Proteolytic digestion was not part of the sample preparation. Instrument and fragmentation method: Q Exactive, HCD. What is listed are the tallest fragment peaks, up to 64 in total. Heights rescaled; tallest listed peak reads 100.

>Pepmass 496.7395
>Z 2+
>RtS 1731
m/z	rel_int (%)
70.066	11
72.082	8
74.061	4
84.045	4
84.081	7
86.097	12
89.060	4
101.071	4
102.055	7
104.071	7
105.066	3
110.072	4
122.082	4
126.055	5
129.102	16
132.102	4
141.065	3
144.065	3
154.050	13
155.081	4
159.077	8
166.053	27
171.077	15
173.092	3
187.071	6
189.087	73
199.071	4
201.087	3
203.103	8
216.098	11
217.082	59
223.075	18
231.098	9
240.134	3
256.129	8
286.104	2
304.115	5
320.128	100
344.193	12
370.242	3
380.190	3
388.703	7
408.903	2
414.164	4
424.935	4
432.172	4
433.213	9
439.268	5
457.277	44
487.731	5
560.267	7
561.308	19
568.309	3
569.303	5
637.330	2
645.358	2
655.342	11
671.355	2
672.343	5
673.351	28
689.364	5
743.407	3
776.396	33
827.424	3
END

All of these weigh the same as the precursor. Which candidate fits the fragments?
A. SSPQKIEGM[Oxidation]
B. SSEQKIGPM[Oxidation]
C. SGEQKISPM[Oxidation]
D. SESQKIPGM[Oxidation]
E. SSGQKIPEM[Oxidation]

The answer is D, SESQKIPGM[Oxidation]. The b and y ion matches total 3 for A, 10 for B, 2 for C, 14 for D and 2 for E.

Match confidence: very strong
Labelled peaks: 320.128 is y3, 189.087 is a2, 217.082 is b2, 457.277 is internal SQKI, 776.396 is y7, 673.351 is b6, 166.053 is y1, 561.308 is y5, 223.075 is y2, 86.097 is imm(L/I), 344.193 is internal SQK, 655.342 is b6-H2O, 216.098 is internal SQ, 70.066 is imm(P), 433.213 is y4, 159.077 is y2-CH4SO, 256.129 is y3-CH4SO, 102.055 is imm(E), 388.703 is y7(2+), 84.081 is imm(K-NH3), 560.267 is b5, 672.343 is y6-NH3, 689.364 is y6, 487.731 is precursor-H2O(2+), 304.115 is b3, 84.045 is imm(E-H2O), 101.071 is imm(Q), 432.172 is b4, 199.071 is b2-H2O, 414.164 is b4-H2O, 155.081 is internal PG, 370.242 is internal QKI, 827.424 is b8, 380.190 is y7-NH3(2+), 286.104 is b3-H2O, 645.358 is a6